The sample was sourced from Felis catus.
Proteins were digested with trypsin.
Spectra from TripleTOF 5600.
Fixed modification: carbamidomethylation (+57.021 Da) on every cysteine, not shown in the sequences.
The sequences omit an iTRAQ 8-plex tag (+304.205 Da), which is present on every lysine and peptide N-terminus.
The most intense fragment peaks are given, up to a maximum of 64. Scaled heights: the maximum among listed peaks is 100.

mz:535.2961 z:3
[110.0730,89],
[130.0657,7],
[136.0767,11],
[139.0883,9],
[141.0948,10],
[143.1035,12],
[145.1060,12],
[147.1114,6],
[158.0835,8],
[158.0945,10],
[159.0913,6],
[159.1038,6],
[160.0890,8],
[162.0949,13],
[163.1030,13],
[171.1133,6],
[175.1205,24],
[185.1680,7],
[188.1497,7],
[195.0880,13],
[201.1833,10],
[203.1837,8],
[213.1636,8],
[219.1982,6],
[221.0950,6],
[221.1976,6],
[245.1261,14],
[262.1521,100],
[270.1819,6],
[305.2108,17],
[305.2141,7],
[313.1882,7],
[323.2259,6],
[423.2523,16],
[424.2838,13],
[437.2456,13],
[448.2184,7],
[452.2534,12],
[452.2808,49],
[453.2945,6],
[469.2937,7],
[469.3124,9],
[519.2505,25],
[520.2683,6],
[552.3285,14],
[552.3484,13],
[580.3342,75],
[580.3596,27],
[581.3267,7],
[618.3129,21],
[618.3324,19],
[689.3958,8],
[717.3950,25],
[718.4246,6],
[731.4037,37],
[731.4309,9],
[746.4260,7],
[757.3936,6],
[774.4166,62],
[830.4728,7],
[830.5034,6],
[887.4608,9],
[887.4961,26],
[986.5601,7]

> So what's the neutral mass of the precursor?
1602.866 Da, where the mass equals 3 times (m/z − 1.00728).

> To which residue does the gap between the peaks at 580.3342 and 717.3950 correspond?
Delta = 137.0608; match: histidine (H) (residue mass 137.0589).

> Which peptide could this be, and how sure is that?
  FQHGVIVAADSR	99%

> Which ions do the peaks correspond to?
110.0730: immonium H
158.0945: y1-NH3
171.1133: internal VA
175.1205: y1
195.0880: internal HG
245.1261: y2-NH3
262.1521: y2
270.1819: internal GVI
305.2108: cleaved tag
424.2838: a1
437.2456: b5^2+
448.2184: y4
452.2808: b1
519.2505: y5
552.3484: a2
580.3342: b2
618.3129: y6
689.3958: a3
717.3950: b3
731.4037: y7
746.4260: a4
757.3936: b4-NH3
774.4166: b4
830.4728: y8
887.4961: y9
986.5601: b6

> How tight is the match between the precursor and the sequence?
m/z (calc) = 535.3001; error = -7.5 ppm.

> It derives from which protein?
Proteasome subunit beta (PSMB5, A0ABI7XV33), residues 67 to 78.

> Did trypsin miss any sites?
The peptide contains none.